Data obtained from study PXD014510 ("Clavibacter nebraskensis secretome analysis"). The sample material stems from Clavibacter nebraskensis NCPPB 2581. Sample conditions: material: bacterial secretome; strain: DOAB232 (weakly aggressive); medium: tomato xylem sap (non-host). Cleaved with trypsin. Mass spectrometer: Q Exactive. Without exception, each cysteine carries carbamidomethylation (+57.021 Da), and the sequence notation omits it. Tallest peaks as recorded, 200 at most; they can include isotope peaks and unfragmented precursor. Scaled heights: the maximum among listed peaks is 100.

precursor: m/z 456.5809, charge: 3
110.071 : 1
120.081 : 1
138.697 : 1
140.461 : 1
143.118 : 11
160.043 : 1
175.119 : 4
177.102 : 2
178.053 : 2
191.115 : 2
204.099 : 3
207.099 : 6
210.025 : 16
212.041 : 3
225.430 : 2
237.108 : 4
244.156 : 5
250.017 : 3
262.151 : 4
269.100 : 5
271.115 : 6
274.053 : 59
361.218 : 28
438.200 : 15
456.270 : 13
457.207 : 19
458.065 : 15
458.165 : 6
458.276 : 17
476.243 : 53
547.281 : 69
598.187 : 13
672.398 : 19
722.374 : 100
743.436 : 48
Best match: ALLHSAEVADVSR, probability 99%
PTMs: none
Molecular formula: C58H98N18O20
Calculated mass: 1366.7205 Da
Matched intensity: 46%
Bonds covered: 6 of 12
Protein: Dihydrolipoyl dehydrogenase (lpdB, A0AAI8ZII5)
Taxon: Clavibacter nebraskensis
Measured neutral mass: 1366.721 Da
Order not shown by the fragments: A1-E7
Annotation: 110.071 = H immonium, 175.119 = y1, 262.151 = y2, 361.218 = y3, 476.243 = y4, 547.281 = y5, 722.374 = b7